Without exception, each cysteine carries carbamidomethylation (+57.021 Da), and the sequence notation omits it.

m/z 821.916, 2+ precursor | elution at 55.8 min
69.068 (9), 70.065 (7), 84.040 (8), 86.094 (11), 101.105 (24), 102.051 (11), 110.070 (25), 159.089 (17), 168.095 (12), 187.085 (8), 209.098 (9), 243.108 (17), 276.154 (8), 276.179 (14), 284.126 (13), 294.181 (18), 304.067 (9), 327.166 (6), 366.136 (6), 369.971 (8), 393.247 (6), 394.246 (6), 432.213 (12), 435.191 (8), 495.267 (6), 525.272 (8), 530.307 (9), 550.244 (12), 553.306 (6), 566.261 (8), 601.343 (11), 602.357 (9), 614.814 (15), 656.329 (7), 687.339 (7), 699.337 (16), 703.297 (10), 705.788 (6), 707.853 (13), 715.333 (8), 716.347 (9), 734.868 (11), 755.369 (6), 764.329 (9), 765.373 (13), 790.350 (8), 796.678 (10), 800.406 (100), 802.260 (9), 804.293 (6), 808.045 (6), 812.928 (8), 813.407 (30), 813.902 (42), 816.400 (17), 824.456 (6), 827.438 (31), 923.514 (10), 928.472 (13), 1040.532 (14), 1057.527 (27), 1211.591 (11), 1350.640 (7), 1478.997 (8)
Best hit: unassigned
Observed mass: 1641.817 Da

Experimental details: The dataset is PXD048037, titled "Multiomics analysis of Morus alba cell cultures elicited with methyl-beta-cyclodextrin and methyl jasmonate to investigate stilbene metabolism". Sample source (organism): Morus alba. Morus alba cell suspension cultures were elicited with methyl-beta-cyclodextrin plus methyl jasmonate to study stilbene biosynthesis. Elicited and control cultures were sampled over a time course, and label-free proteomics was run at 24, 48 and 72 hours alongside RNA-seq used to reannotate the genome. Experimental condition: material: suspension culture cells; extract: total protein, phenol extraction, tryptic digest. Enzymatic digestion was performed using trypsin. Setup: 6550 iFunnel Q-TOF LC/MS, CID.